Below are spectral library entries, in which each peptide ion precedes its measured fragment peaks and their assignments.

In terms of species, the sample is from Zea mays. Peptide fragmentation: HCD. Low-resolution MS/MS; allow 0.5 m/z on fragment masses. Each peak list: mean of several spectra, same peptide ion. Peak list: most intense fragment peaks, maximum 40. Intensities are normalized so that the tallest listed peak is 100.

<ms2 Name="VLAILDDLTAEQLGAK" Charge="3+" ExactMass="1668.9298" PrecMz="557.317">
<mz>120.2 129.2 145.1 147.1 157.1 173.1 185.1 186.1 201.1 213.1 214.1 218.1 275.1 284.1 298.2 329.1 344.1 369.2 388.1 397.2 413.2 457.1 498.2 499.2 510.3 511.2 512.2 516.2 528.2 627.3 628.4 631.3 645.3 646.3 716.4 717.3 740.4 817.4 818.4 1160.5</mz>
<intensity>14 18 14 15 37 13 100 10 19 52 10 12 32 49 16 10 28 13 32 25 10 16 11 24 11 11 10 23 12 19 17 10 56 16 73 27 19 55 22 10</intensity>
<ion>"" "" "" "y1" "" "" "a2" "" "y2-NH3" "b2" "" "y2" "y3" "b3" "" "" "" "a4" "y4" "b4" "" "" "y5-H2O" "y5-NH3" "b5" "" "" "y5" "" "y6-H2O" "" "" "y6" "y6 13C" "y7" "y7 13C" "b7" "y8" "y8 13C" "y11"</ion>
</ms2>
Estimated confidence: 99%